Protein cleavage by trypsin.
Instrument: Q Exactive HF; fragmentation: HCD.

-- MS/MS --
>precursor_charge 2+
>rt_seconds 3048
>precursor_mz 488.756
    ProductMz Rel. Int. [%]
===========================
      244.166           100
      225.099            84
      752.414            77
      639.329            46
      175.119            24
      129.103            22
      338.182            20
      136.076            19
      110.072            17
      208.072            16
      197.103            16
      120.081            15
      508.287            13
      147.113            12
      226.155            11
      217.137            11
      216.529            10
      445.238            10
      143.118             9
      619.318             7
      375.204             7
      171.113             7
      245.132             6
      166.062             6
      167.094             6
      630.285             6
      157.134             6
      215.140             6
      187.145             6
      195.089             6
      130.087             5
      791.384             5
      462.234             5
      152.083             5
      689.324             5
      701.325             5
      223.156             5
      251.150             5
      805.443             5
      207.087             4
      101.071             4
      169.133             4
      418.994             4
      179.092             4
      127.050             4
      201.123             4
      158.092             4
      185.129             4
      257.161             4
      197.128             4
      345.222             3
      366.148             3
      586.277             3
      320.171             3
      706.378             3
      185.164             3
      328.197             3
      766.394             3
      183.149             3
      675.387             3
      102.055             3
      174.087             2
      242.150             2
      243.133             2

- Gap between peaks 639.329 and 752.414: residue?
  The two peaks differ by 113.085; this matches leucine or isoleucine (L/I), residue mass 113.084.

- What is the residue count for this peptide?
  8 residues.

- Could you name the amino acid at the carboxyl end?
  R (arginine).

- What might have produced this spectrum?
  {"SHLMYAVR": "99%"}

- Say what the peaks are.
  110.072 -> imm. H, 136.076 -> imm. Y, 143.118 -> internal-AV-CO, 158.092 -> y1-NH3, 171.113 -> internal-AV, 175.119 -> y1, 197.103 -> a2, 207.087 -> b2-H2O, 217.137 -> internal-LM-CO, 223.156 -> internal-HL-CO, 225.099 -> b2, 245.132 -> internal-LM, 251.150 -> internal-HL, 257.161 -> y2-NH3, 320.171 -> y5++, 328.197 -> y3-NH3, 338.182 -> b3, 345.222 -> y3, 366.148 -> internal-MYA, 445.238 -> y7++, 508.287 -> y4, 639.329 -> y5, 752.414 -> y6

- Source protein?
  TSC22 domain family protein 1 (TSC22D1, Q15714), residues 993 to 1000 (shared; other genes: 1).

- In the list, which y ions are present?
  y1, y3, y4, y5, y6 and y7.

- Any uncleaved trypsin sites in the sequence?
  The peptide contains none.

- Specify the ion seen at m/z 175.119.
  Peak at m/z 175.119, assigned y1: the last residue (R), charge 1+.